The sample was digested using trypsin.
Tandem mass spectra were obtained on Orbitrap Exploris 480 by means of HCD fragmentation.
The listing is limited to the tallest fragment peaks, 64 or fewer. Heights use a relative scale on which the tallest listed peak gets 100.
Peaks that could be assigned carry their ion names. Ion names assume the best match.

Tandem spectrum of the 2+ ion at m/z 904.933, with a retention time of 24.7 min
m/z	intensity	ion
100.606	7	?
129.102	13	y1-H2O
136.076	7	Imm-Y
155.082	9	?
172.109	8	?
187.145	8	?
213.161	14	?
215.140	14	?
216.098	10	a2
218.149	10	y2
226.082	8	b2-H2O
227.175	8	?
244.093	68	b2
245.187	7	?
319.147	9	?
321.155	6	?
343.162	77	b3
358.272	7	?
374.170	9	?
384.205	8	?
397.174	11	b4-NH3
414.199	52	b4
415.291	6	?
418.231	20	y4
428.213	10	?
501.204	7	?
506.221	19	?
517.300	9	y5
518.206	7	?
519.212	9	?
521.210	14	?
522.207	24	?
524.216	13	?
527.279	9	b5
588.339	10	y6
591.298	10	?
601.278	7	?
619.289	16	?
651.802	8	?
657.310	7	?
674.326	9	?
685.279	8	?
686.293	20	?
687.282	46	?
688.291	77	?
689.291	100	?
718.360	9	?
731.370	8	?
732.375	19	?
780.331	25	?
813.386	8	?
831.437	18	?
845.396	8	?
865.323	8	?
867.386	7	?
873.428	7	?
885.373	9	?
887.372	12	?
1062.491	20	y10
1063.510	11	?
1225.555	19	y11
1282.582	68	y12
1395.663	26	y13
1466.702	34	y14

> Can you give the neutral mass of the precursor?
The m/z less the proton mass (1.00728), all multiplied by 2, is 1807.851 Da.

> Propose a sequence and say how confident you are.
NEVALGYDEETAVAEAK (0.99)